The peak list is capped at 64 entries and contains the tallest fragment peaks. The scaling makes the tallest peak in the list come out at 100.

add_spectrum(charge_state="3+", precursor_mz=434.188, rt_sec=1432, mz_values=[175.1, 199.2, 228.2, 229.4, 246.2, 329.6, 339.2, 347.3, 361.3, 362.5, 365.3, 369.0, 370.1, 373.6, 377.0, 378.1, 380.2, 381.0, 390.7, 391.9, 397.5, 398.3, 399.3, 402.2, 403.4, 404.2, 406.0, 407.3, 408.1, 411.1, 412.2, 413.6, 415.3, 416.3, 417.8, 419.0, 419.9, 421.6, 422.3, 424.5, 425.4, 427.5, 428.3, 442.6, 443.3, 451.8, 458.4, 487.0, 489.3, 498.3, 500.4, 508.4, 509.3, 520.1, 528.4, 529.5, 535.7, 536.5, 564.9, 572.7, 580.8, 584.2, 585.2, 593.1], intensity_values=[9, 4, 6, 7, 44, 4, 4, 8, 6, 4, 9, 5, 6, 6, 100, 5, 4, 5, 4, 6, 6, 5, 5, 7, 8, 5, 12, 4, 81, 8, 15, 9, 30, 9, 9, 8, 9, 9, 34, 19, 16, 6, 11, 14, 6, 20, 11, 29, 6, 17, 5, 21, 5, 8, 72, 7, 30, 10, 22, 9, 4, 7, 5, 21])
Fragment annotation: y1 at 175.1 | y2 at 246.2 | y4 at 458.4 | y7^2+ at 451.8 | y8^2+ at 508.4 | y9^2+ at 564.9 | b6^2+ at 365.3 | b7^2+ at 422.3 | b9^2+ at 528.4 | precursor-18^3+ at 428.3
Best match: GDLLYENPDAR, carrying a calcium ion in place of two protons (+37.947 Da) at an undetermined site - 90%
From protein: Uncharacterized protein (Tb10.26.1000, Q389N4); Position in protein: 36-46

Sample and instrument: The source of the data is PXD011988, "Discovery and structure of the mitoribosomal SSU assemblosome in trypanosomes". Species sampled: Trypanosoma brucei brucei TREU927. Experimental condition: strain: TREU927; material: affinity-purified mitoribosomal small subunit assembly intermediate. Protease for the digest: trypsin. MS used: LTQ Orbitrap Elite. Fragment m/z values are accurate only to about 0.5.